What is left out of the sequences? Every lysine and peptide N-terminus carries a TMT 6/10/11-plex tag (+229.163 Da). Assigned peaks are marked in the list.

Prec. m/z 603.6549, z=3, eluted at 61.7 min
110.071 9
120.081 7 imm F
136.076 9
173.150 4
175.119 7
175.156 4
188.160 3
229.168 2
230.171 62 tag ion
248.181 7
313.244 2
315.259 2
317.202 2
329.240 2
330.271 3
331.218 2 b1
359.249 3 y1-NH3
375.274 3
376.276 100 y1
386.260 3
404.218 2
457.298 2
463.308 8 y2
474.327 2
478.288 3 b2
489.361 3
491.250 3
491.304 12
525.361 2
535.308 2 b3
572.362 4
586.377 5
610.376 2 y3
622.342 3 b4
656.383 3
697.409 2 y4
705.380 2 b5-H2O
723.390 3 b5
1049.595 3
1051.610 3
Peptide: TFGSTSQSSSFSK
ID confidence: secure, 99%
Close rivals: -
PTMs: only the fixed ones; Mass error: +3.9 ppm; Intensity explained: 65%; Bonds covered: 9 of 12; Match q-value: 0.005

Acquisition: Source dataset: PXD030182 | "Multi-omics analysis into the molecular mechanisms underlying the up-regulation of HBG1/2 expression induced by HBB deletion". The sample originates from Homo sapiens. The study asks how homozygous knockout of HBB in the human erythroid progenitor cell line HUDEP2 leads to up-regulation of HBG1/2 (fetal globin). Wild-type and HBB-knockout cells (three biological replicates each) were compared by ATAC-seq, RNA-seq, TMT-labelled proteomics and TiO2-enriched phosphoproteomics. The sample: strain: HUDEP2; material: cells; mixed conditions: wild type and HBB knockout. Cleaved with trypsin. How were the spectra acquired? On LTQ Orbitrap, using HCD.